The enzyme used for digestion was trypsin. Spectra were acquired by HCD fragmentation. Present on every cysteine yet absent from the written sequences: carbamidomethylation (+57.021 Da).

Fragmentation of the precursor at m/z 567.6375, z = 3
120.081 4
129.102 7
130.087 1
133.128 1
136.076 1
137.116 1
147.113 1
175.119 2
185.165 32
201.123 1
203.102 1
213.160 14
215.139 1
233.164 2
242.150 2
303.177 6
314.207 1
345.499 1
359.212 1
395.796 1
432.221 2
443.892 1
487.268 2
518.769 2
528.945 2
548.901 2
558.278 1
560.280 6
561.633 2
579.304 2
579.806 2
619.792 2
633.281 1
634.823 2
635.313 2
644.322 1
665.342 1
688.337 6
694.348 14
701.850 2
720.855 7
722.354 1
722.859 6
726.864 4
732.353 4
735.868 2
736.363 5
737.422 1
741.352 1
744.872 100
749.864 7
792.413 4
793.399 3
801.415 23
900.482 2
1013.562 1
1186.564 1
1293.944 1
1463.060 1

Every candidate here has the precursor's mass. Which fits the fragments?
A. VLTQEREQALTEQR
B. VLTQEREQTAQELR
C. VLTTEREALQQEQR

Answer: C
b and y ions matched: 8 for A, 6 for B and 13 for C.

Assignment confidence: 99%
Peak labels: y1 = 175.12, y2 = 303.18, y3 = 432.22, y4 = 560.28, y5 = 688.34, y6 = 801.42, y9(2+) = 579.30, y11(2+) = 694.35, y12(2+) = 744.87, b2 = 213.16, b3 = 314.21, b8 = 900.48, b9 = 1013.56, y10-H2O(2+) = 634.82, y10-NH3(2+) = 635.31, y12-H2O(2+) = 735.87, y12-NH3(2+) = 736.36, y13-H2O(2+) = 792.41, a2 = 185.17, parent-H2O(3+) = 561.63, internal TT = 203.10, internal LT = 215.14, internal LQ = 242.15, y9(2+) isotope = 579.81